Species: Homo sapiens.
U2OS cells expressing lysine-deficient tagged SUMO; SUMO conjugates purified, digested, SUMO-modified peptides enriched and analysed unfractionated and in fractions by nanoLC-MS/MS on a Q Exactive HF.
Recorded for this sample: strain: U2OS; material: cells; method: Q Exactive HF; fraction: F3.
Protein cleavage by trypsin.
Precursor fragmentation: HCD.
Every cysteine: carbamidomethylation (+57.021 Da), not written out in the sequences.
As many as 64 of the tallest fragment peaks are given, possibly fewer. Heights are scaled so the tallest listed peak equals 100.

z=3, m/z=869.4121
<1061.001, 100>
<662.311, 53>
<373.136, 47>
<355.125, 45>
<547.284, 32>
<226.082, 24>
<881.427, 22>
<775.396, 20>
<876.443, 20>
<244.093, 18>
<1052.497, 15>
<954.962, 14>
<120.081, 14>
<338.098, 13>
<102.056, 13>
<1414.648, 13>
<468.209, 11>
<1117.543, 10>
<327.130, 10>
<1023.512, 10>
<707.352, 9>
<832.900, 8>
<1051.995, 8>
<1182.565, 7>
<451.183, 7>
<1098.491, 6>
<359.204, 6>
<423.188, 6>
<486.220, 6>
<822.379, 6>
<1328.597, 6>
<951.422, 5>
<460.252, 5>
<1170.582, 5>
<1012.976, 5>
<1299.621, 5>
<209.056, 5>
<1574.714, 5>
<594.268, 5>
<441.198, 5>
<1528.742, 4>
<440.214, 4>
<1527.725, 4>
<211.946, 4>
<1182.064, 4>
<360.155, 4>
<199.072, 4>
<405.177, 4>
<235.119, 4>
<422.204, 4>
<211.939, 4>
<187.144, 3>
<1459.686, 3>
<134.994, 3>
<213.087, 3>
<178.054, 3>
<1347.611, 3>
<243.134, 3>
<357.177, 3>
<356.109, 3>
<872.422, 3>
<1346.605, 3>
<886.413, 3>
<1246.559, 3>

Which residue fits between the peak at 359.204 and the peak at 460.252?
The gap is 101.048, which matches threonine (T), residue mass 101.048.

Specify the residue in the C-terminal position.
Arginine (R).

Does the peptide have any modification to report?
Yes, this peptide has deamidation on N17.

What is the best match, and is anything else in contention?
ENELPDFPHIDEFFTLN(deam)STPSR, confident

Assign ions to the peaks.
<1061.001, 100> y18++
<662.311, 53> y6
<373.136, 47> b3
<355.125, 45> b3-H2O
<547.284, 32> y5
<226.082, 24> b2-H2O
<881.427, 22> y15++
<775.396, 20> y7
<876.443, 20> y8
<244.093, 18> b2
<1052.497, 15> y18-NH3++
<954.962, 14> y16++
<120.081, 14> F immonium
<338.098, 13> ?
<102.056, 13> a1
<1414.648, 13> y12
<468.209, 11> b4-H2O
<1117.543, 10> y19++
<327.130, 10> ?
<1023.512, 10> y9
<707.352, 9> PDFPHI internal
<832.900, 8> y14++
<1051.995, 8> y18-H2O++
<1182.565, 7> y20++ 13C
<451.183, 7> ?
<1098.491, 6> ?
<359.204, 6> y3
<423.188, 6> ?
<486.220, 6> b4
<822.379, 6> ?
<1328.597, 6> ?
<951.422, 5> ?
<460.252, 5> y4
<1170.582, 5> y10
<1012.976, 5> ?
<1299.621, 5> y11
<209.056, 5> ?
<1574.714, 5> ?
<594.268, 5> PDFPH internal
<441.198, 5> ?
<1528.742, 4> ?
<440.214, 4> ?
<1527.725, 4> y13
<211.946, 4> ?
<1182.064, 4> y20++
<360.155, 4> PDF internal
<199.072, 4> ?
<405.177, 4> ?
<235.119, 4> PH internal
<422.204, 4> ?
<211.939, 4> ?
<187.144, 3> ?
<1459.686, 3> ?
<134.994, 3> ?
<213.087, 3> PD internal
<178.054, 3> ?
<1347.611, 3> ?
<243.134, 3> EL internal
<357.177, 3> NEL internal
<356.109, 3> b3-NH3
<872.422, 3> y15-H2O++
<1346.605, 3> ?
<886.413, 3> ?
<1246.559, 3> ?

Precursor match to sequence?
That is an error of +6.6 ppm, since the calculated m/z is 869.4064.

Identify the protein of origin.
Myb/SANT-like DNA-binding domain-containing protein 4 (MSANTD4, Q8NCY6), residues 174 to 195.

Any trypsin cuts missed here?
Zero missed sites.